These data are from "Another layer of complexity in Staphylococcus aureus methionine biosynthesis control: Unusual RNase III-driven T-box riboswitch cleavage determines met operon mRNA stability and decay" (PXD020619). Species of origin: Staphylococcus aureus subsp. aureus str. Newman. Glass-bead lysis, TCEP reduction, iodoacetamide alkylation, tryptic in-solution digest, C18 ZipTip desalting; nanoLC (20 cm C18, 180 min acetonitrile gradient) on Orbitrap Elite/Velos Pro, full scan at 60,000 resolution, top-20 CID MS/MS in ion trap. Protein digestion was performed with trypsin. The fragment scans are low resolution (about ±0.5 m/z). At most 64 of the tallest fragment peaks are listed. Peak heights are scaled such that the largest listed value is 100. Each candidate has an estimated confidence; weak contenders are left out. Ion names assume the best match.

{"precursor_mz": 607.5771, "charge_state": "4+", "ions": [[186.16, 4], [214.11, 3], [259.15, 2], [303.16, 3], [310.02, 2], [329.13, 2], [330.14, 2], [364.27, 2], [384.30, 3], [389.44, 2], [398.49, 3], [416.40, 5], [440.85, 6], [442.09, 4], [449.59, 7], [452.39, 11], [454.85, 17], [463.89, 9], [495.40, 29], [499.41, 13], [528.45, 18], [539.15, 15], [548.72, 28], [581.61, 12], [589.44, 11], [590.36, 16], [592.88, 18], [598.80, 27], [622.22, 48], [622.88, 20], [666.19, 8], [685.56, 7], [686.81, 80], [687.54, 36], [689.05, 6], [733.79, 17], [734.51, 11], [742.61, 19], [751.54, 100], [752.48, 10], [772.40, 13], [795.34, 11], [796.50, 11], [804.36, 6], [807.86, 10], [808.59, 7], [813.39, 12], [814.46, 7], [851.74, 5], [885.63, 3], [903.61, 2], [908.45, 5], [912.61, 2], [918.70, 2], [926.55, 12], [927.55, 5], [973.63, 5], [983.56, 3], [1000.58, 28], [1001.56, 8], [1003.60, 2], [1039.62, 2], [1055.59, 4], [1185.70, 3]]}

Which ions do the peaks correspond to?
303.16 [y2-H2O]; 463.89 [b8++]; 499.41 [y8++]; 528.45 [b9++]; 539.15 [y13+++]; 592.88 [b10++]; 622.22 [y10++]; 686.81 [y11++]; 742.61 [y12-H2O++]; 751.54 [y12++]; 795.34 [b7-H2O]; 796.50 [y6]; 813.39 [b7]; 814.46 [b7 isotope]; 851.74 [y14++]; 908.45 [b8-H2O]; 926.55 [b8]; 927.55 [b8 isotope]; 983.56 [y16++]; 1055.59 [b9]

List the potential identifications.
NIHPTYSLEEFVNSLEK[Label:13C(6)15N(2)]PR[Label:13C(6)15N(4)]K[Label:13C(6)15N(2)]
Match probability: 99%

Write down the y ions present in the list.
y6, y8, y10, y11, y12, y13, y14 and y16.

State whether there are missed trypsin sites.
Zero missed sites.

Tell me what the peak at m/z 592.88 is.
m/z 592.88: b10++, the first 10 residues (NIHPTYSLEE), charge 2+.